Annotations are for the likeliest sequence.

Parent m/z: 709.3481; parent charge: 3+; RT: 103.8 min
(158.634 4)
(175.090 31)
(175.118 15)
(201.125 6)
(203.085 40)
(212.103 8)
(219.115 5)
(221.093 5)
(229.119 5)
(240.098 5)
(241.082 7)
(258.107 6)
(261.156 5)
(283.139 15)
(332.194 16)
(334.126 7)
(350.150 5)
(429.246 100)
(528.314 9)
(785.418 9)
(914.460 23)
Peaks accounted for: y3 +NAK 332.194, y4 +P 429.246, y5 +V 528.314, y7 +EQ 785.418, y8 +E 914.460, b2 +AM 203.085, b3 +M 334.126, y2-NH3 201.125, a2 175.090, int(PN) 212.103, int(AF) 219.115, int(VE) 229.119, int(EQ-H2O) 240.098, int(EQ) 258.107, int(PNA) 283.139
Leading candidate: AMMAFLVDAYVEEQVPNAK, probability 0.90
PTMs: none; Precursor mass error: +0.0 ppm; Intensity explained: 87%; Backbone bonds with an ion: 7 of 18; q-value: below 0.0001; Precursor neutral mass: 2125.022 Da

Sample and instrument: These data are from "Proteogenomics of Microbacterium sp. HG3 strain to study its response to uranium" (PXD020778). Sample origin: Microbacterium sp. Sample conditions: strain: HG3. Proteins were cut into peptides with trypsin. Spectra from Q Exactive HF.